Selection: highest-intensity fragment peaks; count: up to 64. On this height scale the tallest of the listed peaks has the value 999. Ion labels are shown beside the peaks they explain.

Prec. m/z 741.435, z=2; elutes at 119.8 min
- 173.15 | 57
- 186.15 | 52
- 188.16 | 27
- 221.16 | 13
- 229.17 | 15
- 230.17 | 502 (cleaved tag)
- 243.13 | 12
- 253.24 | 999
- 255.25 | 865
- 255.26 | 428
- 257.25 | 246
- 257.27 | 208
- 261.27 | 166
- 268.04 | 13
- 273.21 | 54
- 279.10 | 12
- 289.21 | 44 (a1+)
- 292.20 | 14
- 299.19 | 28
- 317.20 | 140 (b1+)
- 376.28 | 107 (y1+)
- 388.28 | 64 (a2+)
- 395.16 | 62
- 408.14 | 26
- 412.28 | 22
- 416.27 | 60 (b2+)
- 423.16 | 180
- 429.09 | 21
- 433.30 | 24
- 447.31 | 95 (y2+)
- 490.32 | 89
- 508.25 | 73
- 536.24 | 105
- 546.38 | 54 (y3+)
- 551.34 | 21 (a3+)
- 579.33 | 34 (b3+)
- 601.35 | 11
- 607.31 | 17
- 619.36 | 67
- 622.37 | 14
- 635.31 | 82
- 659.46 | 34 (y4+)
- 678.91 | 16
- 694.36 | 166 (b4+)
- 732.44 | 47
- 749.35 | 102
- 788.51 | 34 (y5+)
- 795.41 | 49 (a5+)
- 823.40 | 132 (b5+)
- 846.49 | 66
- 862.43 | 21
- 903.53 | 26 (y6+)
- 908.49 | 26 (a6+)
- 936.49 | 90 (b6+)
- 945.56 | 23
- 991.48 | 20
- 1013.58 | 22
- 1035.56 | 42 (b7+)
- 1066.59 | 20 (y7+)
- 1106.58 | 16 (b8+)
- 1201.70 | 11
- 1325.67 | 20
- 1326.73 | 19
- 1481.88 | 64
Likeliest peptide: [+229.1629]-SVYDELVAK[+229.1629] [firm, 99%]
Mods: a TMT 6/10/11-plex tag on the N-terminus and a TMT 6/10/11-plex tag on K9; Theoretical neutral mass: 1480.8543 Da; Intensity explained: 28%; Neutral mass: 1480.855 Da; Residues the ladder does not order: none

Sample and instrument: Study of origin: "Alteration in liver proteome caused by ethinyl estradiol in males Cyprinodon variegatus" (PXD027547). Material from Cyprinodon variegatus was analysed. Experimental condition: run type: fraction series; material: liver; sex: male; TMT mix: 5 ethinyl estradiol 100 ng/L pools and 5 solvent control (DMSO) pools; time: 7 days exposure. The enzyme used for digestion was trypsin. Mass spectrometer used: LTQ Orbitrap Elite.